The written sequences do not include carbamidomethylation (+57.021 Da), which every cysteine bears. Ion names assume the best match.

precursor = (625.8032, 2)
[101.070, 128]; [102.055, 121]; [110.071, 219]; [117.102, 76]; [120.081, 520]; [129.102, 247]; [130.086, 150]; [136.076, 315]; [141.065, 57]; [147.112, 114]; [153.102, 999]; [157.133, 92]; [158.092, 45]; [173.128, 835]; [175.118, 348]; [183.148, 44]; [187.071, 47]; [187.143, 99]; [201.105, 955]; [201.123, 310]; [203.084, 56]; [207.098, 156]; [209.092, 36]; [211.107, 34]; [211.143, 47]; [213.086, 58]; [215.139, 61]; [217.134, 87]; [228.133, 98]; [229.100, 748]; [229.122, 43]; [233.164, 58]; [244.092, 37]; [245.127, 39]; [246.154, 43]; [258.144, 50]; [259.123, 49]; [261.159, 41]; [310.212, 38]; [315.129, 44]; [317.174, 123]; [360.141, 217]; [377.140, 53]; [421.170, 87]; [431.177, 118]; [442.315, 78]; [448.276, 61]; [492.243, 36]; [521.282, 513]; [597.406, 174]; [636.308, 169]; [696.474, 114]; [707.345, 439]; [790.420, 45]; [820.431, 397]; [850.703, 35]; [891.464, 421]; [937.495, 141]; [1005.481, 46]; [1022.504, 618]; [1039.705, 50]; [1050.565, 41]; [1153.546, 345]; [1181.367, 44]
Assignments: {"175.118": "y1", "246.154": "y2", "521.282": "y4", "636.308": "y5", "707.345": "y6", "820.431": "y7", "891.464": "y8", "1022.504": "y9", "1153.546": "y10", "229.100": "b2", "360.141": "b3", "431.177": "b4", "158.092": "y1-NH3", "1005.481": "y9-NH3", "201.105": "a2", "187.071": "int(AD)", "203.084": "int(MA)", "244.092": "int(DQ)", "315.129": "int(ADQ)", "101.070": "Q immonium", "120.081": "F immonium"}
Plausible peptides:
  PMMALADQFAR [high, 99%]
Molecular formula: C54H87N15O15S2 | Calculated monoisotopic mass: 1249.5947 Da | Error: -2.3 ppm | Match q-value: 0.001 | From protein: Benzoyl-CoA reductase, subunit C (HMPREF9195_01437, A0AA87NRR8) | Observed mass: 1249.592 Da | Specificity: one end was not made by the enzyme

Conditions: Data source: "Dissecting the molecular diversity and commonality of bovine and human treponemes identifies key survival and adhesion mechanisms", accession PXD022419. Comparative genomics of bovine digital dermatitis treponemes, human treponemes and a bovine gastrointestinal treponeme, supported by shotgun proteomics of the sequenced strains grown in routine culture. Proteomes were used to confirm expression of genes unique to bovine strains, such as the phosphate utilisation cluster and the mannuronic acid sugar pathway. Sample conditions: material: cell pellet. Digestion protease: trypsin. Instrument of acquisition: Q Exactive.